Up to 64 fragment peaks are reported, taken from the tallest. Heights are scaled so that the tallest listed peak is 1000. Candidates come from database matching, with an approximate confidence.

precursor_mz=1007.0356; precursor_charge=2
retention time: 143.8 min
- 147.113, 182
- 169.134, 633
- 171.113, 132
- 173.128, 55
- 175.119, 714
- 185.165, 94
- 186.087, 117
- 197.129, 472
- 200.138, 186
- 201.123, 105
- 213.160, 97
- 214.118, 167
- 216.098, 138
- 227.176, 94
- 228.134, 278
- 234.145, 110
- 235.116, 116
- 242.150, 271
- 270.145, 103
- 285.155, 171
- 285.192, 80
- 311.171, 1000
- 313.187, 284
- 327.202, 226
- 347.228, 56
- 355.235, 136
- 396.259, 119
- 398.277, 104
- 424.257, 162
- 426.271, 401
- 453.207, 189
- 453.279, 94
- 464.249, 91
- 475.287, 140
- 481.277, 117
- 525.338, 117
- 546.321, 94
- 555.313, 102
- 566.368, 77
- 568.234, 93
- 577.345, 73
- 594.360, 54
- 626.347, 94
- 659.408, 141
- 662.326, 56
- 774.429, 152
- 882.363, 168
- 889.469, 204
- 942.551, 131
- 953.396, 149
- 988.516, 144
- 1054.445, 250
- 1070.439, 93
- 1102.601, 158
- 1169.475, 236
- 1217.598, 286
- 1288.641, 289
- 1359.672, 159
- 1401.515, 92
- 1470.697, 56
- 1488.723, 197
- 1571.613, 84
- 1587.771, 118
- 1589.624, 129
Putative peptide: VAAALVEAANN[+0.9840]VDDLAGALSK (0.65); VAAALVEAAN[+0.9840]NVDDLAGALSK (0.35)
Too few site-determining ions to place the modification firmly.
Neutral mass: 2012.057 Da
Peaks accounted for under the best match: 147.11: y1, 171.11: b2, 214.12: internal AAA, 234.15: y2, 242.15: b3, 285.19: a4, 313.19: b4, 327.20: internal AAAL, 347.23: y3, 355.24: internal AALV, 398.28: a5, 426.27: b5, 475.29: y5, 525.34: b6, 546.32: y6, 659.41: y7, 774.43: y8, 889.47: y9, 1217.60: y12, 1288.64: y13, 1359.67: y14, 1470.70: y15-H2O, 1488.72: y15, 1587.77: y16

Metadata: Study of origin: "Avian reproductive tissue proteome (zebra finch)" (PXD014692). The sample under study is from Taeniopygia guttata. The proteins were cleaved with trypsin. Data were collected with HCD fragmentation on Q Exactive.